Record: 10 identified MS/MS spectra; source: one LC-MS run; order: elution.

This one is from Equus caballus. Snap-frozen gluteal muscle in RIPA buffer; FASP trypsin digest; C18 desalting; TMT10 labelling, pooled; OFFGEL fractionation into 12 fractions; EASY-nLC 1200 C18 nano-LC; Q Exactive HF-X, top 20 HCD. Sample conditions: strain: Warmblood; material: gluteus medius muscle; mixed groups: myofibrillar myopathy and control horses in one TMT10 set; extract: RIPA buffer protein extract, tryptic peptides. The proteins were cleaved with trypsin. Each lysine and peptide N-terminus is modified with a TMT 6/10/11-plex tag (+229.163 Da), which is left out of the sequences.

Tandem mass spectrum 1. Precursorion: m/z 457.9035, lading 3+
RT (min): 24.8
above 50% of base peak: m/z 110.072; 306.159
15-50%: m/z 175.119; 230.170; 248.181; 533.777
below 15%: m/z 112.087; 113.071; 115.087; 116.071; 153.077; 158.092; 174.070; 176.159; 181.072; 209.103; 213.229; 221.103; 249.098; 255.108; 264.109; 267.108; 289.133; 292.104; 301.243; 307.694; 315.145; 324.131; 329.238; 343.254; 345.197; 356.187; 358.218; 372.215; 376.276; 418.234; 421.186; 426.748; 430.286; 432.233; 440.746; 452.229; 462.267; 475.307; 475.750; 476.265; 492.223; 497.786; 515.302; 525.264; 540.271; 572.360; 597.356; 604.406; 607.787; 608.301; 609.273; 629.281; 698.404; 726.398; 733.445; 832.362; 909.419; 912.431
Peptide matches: {"IDREHADMR": "near certain, 99%"}
Calculated mass: 1370.6928 Da
Mass error: -3.0 ppm
Intensity explained: 67%
Bond coverage: 7 of 8
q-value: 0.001
Precursor neutral mass: 1370.689 Da
Residues whose order the peaks leave open: D2-R3
Assignments: 306.159 [y2] | 110.072 [imm. H] | 230.170 [cleaved tag] | 533.777 [b7²⁺] | 175.119 [y1] | 430.286 [a2] | 492.223 [y4] | 158.092 [y1-NH3] | 726.398 [b4-NH3] | 289.133 [y2-NH3] | 525.264 [b7-NH3²⁺] | 112.087 [imm. R-NH3] | 440.746 [b5²⁺] | 452.229 [p-NH3³⁺] | 629.281 [y5] | 432.233 [b5-NH3²⁺] | 343.254 [b1] | 421.186 [y3] | 307.694 [b3²⁺] | 476.265 [b6²⁺] | 267.108 [int EH] | 315.145 [y5²⁺] | 249.098 [int EH-H2O] | 597.356 [b3-NH3] | 324.131 [int HAD] | 209.103 [int HA] | 372.215 [b4²⁺]

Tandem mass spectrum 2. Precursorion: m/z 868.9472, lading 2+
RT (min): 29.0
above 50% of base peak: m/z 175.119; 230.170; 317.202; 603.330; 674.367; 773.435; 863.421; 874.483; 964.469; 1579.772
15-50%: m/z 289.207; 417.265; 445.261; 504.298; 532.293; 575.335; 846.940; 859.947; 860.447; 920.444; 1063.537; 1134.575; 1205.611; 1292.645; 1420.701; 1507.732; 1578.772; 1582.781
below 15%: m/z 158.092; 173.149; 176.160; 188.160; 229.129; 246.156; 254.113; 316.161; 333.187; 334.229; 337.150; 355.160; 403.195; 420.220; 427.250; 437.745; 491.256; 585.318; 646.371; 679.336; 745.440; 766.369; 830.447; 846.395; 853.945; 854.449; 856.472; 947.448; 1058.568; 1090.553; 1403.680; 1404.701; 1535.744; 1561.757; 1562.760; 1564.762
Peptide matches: {"SQSAAVTPSSTASSAR": "near certain, 99%"}
Calculated mass: 1735.8903 Da
Mass error: -6.0 ppm
Intensity explained: 76%
Bond coverage: 14 of 15
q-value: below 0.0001
Taxon: Equus caballus
Precursor neutral mass: 1735.880 Da
Residues whose order the peaks leave open: S10-T11
Assignments: 674.367 [b5] | 230.170 [cleaved tag] | 773.435 [b6] | 874.483 [b7] | 603.330 [b4] | 863.421 [y9] | 317.202 [b1] | 175.119 [y1] | 964.469 [y10] | 532.293 [b3] | 445.261 [b2] | 860.447 [p-NH3²⁺] | 1134.575 [y12] | 1292.645 [y14] | 1063.537 [y11] | 859.947 [p-H2O²⁺] | 1205.611 [y13] | 289.207 [a1] | 575.335 [a4] | 1420.701 [y15] | 417.265 [a2] | 504.298 [a3] | 646.371 [a5] | 158.092 [y1-NH3] | 846.395 [y9-NH3] | 745.440 [a6] | 229.129 [y2-NH3] | 679.336 [y7] | 246.156 [y2] | 856.472 [b7-H2O] | 1403.680 [y15-NH3] | 333.187 [y3] | 316.161 [y3-NH3] | 947.448 [y10-NH3] | 491.256 [y5] | 420.220 [y4] | 1404.701 [y15-NH3 13C] | 427.250 [b2-H2O] | 585.318 [b4-H2O] | 766.369 [y8] | 403.195 [y4-NH3] | 1058.568 [b9]

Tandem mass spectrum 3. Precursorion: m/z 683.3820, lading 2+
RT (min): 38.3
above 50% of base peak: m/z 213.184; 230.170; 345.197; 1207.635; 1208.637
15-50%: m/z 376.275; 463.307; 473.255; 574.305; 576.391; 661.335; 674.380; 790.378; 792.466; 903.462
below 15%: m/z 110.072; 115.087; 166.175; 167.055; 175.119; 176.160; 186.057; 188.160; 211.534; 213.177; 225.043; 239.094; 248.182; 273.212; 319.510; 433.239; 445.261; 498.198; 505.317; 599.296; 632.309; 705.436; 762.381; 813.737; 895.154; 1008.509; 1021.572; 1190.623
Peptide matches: {"DQTSEISK": "near certain, 99%"}
Calculated mass: 1364.7553 Da
Mass error: -4.3 ppm
Intensity explained: 55%
Bond coverage: 7 of 7
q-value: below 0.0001
Taxon: Equus caballus
Precursor neutral mass: 1364.749 Da
Residues whose order the peaks leave open: none
Assignments: 230.170 [cleaved tag] | 345.197 [b1] | 790.378 [b5] | 463.307 [y2] | 576.391 [y3] | 376.275 [y1] | 473.255 [b2] | 903.462 [b6] | 674.380 [p-H2O²⁺] | 792.466 [y5] | 574.305 [b3] | 661.335 [b4] | 705.436 [y4] | 1021.572 [y7] | 762.381 [a5] | 445.261 [a2]

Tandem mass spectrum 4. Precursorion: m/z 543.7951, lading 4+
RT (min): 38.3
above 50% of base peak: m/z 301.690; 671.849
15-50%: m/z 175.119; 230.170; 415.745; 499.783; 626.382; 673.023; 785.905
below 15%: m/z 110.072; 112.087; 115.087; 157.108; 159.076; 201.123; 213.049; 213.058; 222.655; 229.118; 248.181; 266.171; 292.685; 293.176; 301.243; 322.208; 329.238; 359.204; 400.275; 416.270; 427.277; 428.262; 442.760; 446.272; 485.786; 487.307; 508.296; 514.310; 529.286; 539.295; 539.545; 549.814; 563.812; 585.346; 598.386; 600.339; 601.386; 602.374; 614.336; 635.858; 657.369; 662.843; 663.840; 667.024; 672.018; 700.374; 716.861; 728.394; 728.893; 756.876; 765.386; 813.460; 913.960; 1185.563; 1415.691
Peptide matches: {"VSARPSGNQTDLDASLRR": "near certain, 99%"}
Calculated mass: 2171.1610 Da
Mass error: -4.5 ppm
Intensity explained: 80%
Bond coverage: 15 of 17
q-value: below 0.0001
Taxon: Equus caballus
Precursor neutral mass: 2171.151 Da
Residues whose order the peaks leave open: S6-G7, L16-R17
Assignments: 301.690 [y5²⁺] | 671.849 [b11²⁺] | 175.119 [y1] | 415.745 [y7²⁺] | 785.905 [b13²⁺] | 499.783 [b8²⁺] | 626.382 [b4-NH3] | 230.170 [cleaved tag] | 112.087 [imm. R-NH3] | 514.310 [y4-NH3] | 700.374 [y6-NH3] | 322.208 [b4²⁺] | 585.346 [y5-NH3] | 563.812 [b9²⁺] | 416.270 [b2] | 765.386 [y14²⁺] | 329.238 [b1] | 487.307 [b3] | 359.204 [y6²⁺] | 201.123 [int SL] | 292.685 [y5-H2O²⁺] | 442.760 [b7²⁺] | 539.295 [p-H2O⁴⁺] | 602.374 [y5] | 716.861 [y13²⁺] | 539.545 [p-NH3⁴⁺] | 614.336 [b10²⁺] | 756.876 [y14-NH3²⁺] | 728.893 [b12²⁺ 13C] | 813.460 [y7-NH3] | 913.960 [y17-NH3²⁺] | 266.171 [y4²⁺] | 427.277 [y3-NH3] | 301.243 [a1] | 157.108 [y1-H2O] | 293.176 [y5-NH3²⁺] | 229.118 [int DL] | 728.394 [b12²⁺] | 159.076 [int SA] | 1415.691 [y13-NH3] | 662.843 [b11-H2O²⁺] | 428.262 [int ASLR] | 222.655 [y3²⁺]

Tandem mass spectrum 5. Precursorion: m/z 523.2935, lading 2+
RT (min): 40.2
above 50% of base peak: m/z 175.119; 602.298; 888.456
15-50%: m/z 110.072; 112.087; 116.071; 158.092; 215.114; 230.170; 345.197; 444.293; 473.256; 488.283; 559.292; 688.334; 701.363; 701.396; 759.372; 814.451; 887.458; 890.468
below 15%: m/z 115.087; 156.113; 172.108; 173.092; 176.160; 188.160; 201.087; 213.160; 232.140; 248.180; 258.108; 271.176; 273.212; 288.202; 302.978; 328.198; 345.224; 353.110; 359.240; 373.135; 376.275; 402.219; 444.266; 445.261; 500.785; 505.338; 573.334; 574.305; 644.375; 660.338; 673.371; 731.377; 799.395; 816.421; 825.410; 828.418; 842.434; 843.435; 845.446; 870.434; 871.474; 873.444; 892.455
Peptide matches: {"DGAEVLGR": "near certain, 99%"}
Calculated mass: 1044.5767 Da
Mass error: -4.0 ppm
Intensity explained: 54%
Bond coverage: 7 of 7
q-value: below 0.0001
Precursor neutral mass: 1044.572 Da
Residues whose order the peaks leave open: none
Assignments: 175.119 [y1] | 602.298 [b4] | 701.396 [y7] | 230.170 [cleaved tag] | 158.092 [y1-NH3] | 701.363 [b5] | 345.197 [b1] | 444.293 [y4] | 112.087 [imm. R-NH3] | 215.114 [y2-NH3] | 814.451 [b6] | 473.256 [b3] | 673.371 [a5] | 328.198 [y3-NH3] | 232.140 [y2] | 574.305 [a4] | 871.474 [b7] | 402.219 [b2] | 445.261 [a3] | 345.224 [y3] | 258.108 [int GAE] | 573.334 [y5] | 644.375 [y6] | 173.092 [int AE-CO] | 201.087 [int AE] | 213.160 [int VL]

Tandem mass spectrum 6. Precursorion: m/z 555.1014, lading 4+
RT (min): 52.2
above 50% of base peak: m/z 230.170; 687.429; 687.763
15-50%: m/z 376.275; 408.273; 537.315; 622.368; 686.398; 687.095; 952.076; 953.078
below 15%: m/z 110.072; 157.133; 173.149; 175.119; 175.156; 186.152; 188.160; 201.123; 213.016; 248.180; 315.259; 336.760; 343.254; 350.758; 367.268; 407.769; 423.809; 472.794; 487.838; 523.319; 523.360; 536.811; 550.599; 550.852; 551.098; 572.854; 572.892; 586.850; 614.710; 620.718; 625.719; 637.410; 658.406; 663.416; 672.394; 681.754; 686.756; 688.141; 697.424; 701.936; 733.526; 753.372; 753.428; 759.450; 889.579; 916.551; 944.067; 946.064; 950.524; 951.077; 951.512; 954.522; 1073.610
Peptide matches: {"LKDEEVAQLKK": "near certain, 99%"}
Calculated mass: 2216.3915 Da
Mass error: -6.8 ppm
Intensity explained: 41%
Bond coverage: 10 of 10
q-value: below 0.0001
Taxon: Equus caballus
Precursor neutral mass: 2216.376 Da
Residues whose order the peaks leave open: none
Assignments: 230.170 [cleaved tag] | 408.273 [b3²⁺] | 376.275 [y1] | 537.315 [b5²⁺] | 622.368 [b7²⁺] | 686.398 [b8²⁺] | 586.850 [b6²⁺] | 701.936 [y8²⁺] | 523.360 [y5²⁺] | 472.794 [b4²⁺] | 343.254 [b1] | 572.892 [y6²⁺] | 315.259 [a1] | 625.719 [y10³⁺] | 550.852 [p-NH3⁴⁺] | 759.450 [y9²⁺] | 487.838 [y4²⁺] | 1073.610 [b5] | 733.526 [y2] | 551.098 [p-NH3⁴⁺ 13C] | 637.410 [y7²⁺] | 614.710 [b10³⁺] | 550.599 [p-H2O⁴⁺] | 367.268 [y2²⁺] | 350.758 [b2²⁺] | 423.809 [y3²⁺]

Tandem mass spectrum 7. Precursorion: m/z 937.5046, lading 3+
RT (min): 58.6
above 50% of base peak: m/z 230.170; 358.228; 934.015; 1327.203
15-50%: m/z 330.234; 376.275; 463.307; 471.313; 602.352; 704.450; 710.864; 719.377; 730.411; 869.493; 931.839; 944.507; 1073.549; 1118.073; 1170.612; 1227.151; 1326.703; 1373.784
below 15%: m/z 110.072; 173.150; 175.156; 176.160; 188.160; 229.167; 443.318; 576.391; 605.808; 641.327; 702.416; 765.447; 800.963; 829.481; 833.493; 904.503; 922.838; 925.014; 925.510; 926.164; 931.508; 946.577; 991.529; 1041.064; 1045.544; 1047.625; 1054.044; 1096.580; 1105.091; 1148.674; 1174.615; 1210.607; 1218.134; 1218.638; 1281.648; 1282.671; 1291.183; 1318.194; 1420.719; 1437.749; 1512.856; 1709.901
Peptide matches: {"QIMQVDEHARPQTTLEQLSK": "near certain, 99%"}
Calculated mass: 2809.5162 Da
Mass error: -8.6 ppm
Intensity explained: 83%
Bond coverage: 18 of 19
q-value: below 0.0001
Taxon: Equus caballus
Precursor neutral mass: 2809.492 Da
Residues whose order the peaks leave open: P11-Q12
Assignments: 230.170 [cleaved tag] | 358.228 [b1] | 934.015 [y14²⁺] | 944.507 [b6] | 376.275 [y1] | 931.839 [p-NH3³⁺] | 471.313 [b2] | 1373.784 [y10] | 1227.151 [y19²⁺] | 463.307 [y2] | 869.493 [y13²⁺] | 1170.612 [y18²⁺] | 330.234 [a1] | 730.411 [b4] | 1073.549 [b7] | 602.352 [b3] | 704.450 [y4] | 719.377 [b10²⁺] | 710.864 [b10-NH3²⁺] | 1118.073 [b17²⁺] | 576.391 [y3] | 1054.044 [b16²⁺] | 931.508 [p-H2O³⁺] | 991.529 [y15²⁺] | 1105.091 [y17²⁺] | 443.318 [a2] | 1041.064 [y16²⁺] | 829.481 [b5] | 110.072 [imm. H] | 833.493 [y5] | 1218.638 [y19-NH3²⁺] | 1174.615 [b18²⁺] | 946.577 [y6] | 1047.625 [y7] | 1210.607 [b8] | 925.510 [y14-NH3²⁺] | 1282.671 [b9 13C] | 605.808 [b8²⁺] | 1148.674 [y8] | 1281.648 [b9] | 702.416 [a4] | 1096.580 [y17-NH3²⁺] | 800.963 [y12²⁺] | 765.447 [y11²⁺] | 925.014 [y14-H2O²⁺] | 1218.134 [b19²⁺] | 1420.719 [b10-NH3] | 1045.544 [a7] | 1512.856 [y11-NH3] | 1437.749 [b10] | 641.327 [b9²⁺]

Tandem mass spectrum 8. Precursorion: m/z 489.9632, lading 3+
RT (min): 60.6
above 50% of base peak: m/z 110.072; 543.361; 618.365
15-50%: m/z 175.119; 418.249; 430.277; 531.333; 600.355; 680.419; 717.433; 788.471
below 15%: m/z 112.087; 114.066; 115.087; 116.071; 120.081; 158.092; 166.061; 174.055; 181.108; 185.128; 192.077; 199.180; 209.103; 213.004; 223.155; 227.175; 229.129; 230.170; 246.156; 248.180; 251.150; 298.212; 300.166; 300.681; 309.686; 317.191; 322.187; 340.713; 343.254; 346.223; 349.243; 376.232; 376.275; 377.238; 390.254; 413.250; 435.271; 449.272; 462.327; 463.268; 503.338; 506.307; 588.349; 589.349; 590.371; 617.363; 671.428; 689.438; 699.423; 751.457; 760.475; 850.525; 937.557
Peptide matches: {"STISVAHLLAAR": "near certain, 99%"}
Calculated mass: 1466.8772 Da
Mass error: -6.4 ppm
Intensity explained: 89%
Bond coverage: 9 of 11
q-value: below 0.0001
Taxon: Equus caballus
Precursor neutral mass: 1466.868 Da
Residues whose order the peaks leave open: S1-T2, L9-A10
Assignments: 110.072 [imm. H] | 618.365 [b4] | 543.361 [y5] | 430.277 [y4] | 788.471 [b6] | 717.433 [b5] | 175.119 [y1] | 680.419 [y6] | 600.355 [b4-H2O] | 418.249 [b2] | 531.333 [b3] | 230.170 [cleaved tag] | 751.457 [y7] | 340.713 [y6²⁺] | 223.155 [int HL-CO] | 209.103 [int AH] | 699.423 [b5-H2O] | 251.150 [int HL] | 158.092 [y1-NH3] | 229.129 [y2-NH3] | 689.438 [a5] | 300.166 [y3-NH3] | 463.268 [b7²⁺] | 322.187 [int AHL] | 503.338 [a3] | 937.557 [y9] | 227.175 [int LL] | 181.108 [int AH-CO] | 590.371 [a4] | 298.212 [int LLA] | 413.250 [y4-NH3] | 199.180 [int LL-CO] | 246.156 [y2] | 112.087 [imm. R-NH3] | 435.271 [int AHLL] | 850.525 [y8] | 760.475 [a6] | 185.128 [int LA] | 390.254 [a2] | 376.232 [y7²⁺]

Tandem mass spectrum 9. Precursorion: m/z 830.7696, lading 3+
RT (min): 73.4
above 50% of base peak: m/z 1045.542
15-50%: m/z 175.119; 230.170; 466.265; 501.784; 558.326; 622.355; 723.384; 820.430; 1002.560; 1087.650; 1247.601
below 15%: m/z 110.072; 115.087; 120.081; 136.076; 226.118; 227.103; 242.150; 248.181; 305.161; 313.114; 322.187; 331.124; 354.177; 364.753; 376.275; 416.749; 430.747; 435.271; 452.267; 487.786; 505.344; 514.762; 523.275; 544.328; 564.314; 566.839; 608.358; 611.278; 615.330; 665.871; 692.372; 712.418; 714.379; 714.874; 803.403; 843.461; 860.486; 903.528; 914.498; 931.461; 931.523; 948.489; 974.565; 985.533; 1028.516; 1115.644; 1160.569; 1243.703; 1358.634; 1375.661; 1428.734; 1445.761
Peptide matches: {"IRETMAALQSDPQQQELFR": "near certain, 99%"}
Calculated mass: 2489.2899 Da
Mass error: -1.2 ppm
Intensity explained: 84%
Bond coverage: 14 of 18
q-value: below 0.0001
Taxon: Equus caballus
Precursor neutral mass: 2489.287 Da
Residues whose order the peaks leave open: I1-M5
Assignments: 1045.542 [y8] | 501.784 [b7²⁺] | 723.384 [b11²⁺] | 230.170 [cleaved tag] | 1002.560 [b7] | 622.355 [b9²⁺] | 558.326 [b8²⁺] | 175.119 [y1] | 466.265 [b6²⁺] | 820.430 [y6] | 1247.601 [y10] | 1087.650 [a8] | 1115.644 [b8] | 1445.761 [b11] | 974.565 [a7] | 226.118 [int PQ] | 435.271 [y3] | 692.372 [y5] | 948.489 [y7] | 931.523 [b6] | 714.874 [b11-NH3²⁺] | 523.275 [y8²⁺] | 1028.516 [b16²⁺] | 985.533 [b7-NH3] | 1375.661 [y11] | 322.187 [y2] | 120.081 [imm. F] | 564.314 [y4] | 1160.569 [y9] | 714.379 [b11-H2O²⁺] | 354.177 [int PQQ] | 914.498 [b6-NH3] | 931.461 [y7-NH3] | 1358.634 [y11-NH3] | 514.762 [y8-NH3²⁺] | 665.871 [b10²⁺] | 430.747 [b5²⁺] | 242.150 [int LQ] | 903.528 [a6] | 803.403 [y6-NH3] | 611.278 [int PQQQE] | 305.161 [y2-NH3] | 843.461 [b5-NH3] | 1243.703 [b9] | 860.486 [b5] | 712.418 [b4-NH3] | 1428.734 [b11-NH3] | 313.114 [int QSD-H2O] | 331.124 [int QSD]

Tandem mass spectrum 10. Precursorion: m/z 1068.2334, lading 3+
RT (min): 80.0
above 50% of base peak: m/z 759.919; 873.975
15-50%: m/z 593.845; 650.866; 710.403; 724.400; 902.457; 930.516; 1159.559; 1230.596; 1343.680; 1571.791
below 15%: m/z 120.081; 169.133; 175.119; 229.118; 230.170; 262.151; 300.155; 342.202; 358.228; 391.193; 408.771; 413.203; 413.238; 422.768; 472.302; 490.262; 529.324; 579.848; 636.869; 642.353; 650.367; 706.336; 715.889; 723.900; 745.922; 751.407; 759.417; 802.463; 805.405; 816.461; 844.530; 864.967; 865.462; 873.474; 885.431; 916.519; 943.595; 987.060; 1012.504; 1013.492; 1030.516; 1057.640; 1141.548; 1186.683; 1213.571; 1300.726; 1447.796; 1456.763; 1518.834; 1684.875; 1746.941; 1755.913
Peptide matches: {"QKEVNENFAIDLIAEQPVSEVESR": "near certain, 99%"}
Calculated mass: 3201.6923 Da
Mass error: -4.4 ppm
Intensity explained: 91%
Bond coverage: 21 of 23
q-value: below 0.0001
Taxon: Equus caballus
Precursor neutral mass: 3201.678 Da
Residues whose order the peaks leave open: K2-E3, S19-E20
Assignments: 873.975 [b11²⁺] | 759.919 [b9²⁺] | 650.866 [b7²⁺] | 724.400 [b8²⁺] | 902.457 [y8] | 1230.596 [y11] | 1343.680 [y12] | 1571.791 [y14] | 930.516 [b12²⁺] | 1159.559 [y10] | 593.845 [b6²⁺] | 816.461 [b10²⁺] | 1030.516 [y9] | 262.151 [y2] | 865.462 [b11-NH3²⁺] | 1456.763 [y13] | 230.170 [cleaved tag] | 706.336 [y6] | 490.262 [y4] | 529.324 [b5²⁺] | 1684.875 [y15] | 1013.492 [y9-NH3] | 751.407 [b9-NH3²⁺] | 175.119 [y1] | 422.768 [b3²⁺] | 472.302 [b4²⁺] | 1300.726 [b7] | 1755.913 [y16] | 1518.834 [b9] | 1746.941 [b11] | 844.530 [b3] | 715.889 [b8-NH3²⁺] | 642.353 [b7-NH3²⁺] | 943.595 [b4] | 1186.683 [b6] | 1447.796 [b8] | 120.081 [imm. F] | 1141.548 [y10-H2O] | 1057.640 [b5] | 229.118 [int EV] | 342.202 [int IDL] | 864.967 [b11-H2O²⁺] | 805.405 [y7] | 1213.571 [y11-NH3] | 391.193 [y3] | 1012.504 [y9-H2O] | 413.238 [int AIDL] | 885.431 [y8-NH3] | 413.203 [int PVSE] | 358.228 [b1] | 987.060 [b13²⁺] | 300.155 [int AID]